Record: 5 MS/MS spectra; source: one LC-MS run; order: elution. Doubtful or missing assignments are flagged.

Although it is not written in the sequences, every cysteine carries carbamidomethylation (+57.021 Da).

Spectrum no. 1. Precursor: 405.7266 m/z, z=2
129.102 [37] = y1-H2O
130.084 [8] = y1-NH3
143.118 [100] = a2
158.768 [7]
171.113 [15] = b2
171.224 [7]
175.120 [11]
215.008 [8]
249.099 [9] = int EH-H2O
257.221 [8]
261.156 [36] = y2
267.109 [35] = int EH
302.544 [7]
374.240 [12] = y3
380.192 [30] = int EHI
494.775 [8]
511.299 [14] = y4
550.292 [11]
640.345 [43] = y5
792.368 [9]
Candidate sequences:
- AVEHINK (prob. 90%)
Calculated mass: 809.4396 Da
Precursor mass error: -1.1 ppm
Bonds covered: 4 of 6

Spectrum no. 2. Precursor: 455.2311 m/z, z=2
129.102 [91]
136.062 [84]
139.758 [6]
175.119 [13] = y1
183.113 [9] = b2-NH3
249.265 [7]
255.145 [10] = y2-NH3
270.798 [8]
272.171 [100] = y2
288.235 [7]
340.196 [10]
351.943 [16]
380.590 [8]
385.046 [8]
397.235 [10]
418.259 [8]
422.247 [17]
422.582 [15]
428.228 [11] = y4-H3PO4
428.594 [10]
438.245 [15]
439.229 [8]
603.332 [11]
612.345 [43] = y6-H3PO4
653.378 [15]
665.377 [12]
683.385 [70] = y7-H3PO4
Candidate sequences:
- KAALSS[Phospho]PR (prob. 85%)
- KAALS[Phospho]SPR (prob. 10%)
Calculated mass: 908.4481 Da
Precursor mass error: -0.5 ppm
Bonds covered: 2 of 7

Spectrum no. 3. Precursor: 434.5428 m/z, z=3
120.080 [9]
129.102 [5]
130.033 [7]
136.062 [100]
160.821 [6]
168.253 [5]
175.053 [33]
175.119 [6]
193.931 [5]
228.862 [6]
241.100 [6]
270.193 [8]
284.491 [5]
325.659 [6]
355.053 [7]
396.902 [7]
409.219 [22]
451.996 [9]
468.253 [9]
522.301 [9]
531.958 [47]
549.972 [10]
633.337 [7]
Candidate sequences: no confident match

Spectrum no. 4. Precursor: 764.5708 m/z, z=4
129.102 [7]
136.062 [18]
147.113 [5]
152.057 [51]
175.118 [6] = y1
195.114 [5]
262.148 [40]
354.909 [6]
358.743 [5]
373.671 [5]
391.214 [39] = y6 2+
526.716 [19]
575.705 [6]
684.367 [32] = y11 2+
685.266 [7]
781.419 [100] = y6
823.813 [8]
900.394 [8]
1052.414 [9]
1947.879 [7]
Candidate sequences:
- KMDFDQDY[Phospho]EEFCKQTNDLHNELR (prob. 45%)
- KMDFDQDYEEFCKQT[Phospho]NDLHNELR (prob. 5%)

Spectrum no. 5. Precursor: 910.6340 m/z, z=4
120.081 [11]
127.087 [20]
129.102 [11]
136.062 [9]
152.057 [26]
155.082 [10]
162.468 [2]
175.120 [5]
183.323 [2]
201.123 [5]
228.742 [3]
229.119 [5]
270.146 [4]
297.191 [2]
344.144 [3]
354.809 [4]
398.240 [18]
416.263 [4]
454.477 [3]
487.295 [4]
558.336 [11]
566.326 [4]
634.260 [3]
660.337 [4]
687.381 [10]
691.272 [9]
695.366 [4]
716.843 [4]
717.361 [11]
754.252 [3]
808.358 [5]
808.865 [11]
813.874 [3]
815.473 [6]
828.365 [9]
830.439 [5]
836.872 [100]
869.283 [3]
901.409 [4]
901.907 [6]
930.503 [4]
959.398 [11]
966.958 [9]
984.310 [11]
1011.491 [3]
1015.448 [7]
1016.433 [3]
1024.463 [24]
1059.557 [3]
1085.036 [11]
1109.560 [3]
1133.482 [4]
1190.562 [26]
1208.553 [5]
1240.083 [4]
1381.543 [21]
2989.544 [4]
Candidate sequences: unassigned

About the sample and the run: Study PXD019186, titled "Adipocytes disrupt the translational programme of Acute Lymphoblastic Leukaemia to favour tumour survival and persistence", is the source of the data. Species sampled: Homo sapiens. The study asks how bone marrow adipocytes change the signalling of acute lymphoblastic leukaemia cells. Nalm-6 cells were co-cultured with 3T3-L1 adipocytes or pre-adipocytes for 24 or 72 h, then profiled by label-free phosphoproteomics. There were two biological replicates per condition, each injected twice. Experimental condition: strain: Nalm-6; material: leukaemia cells isolated from co-culture; health: acute lymphoblastic leukaemia; medium: RPMI 1640 with 10% FBS; extract: phosphopeptides (TiO2 enrichment). Proteolysis was carried out with trypsin. Spectrometer: Q Exactive.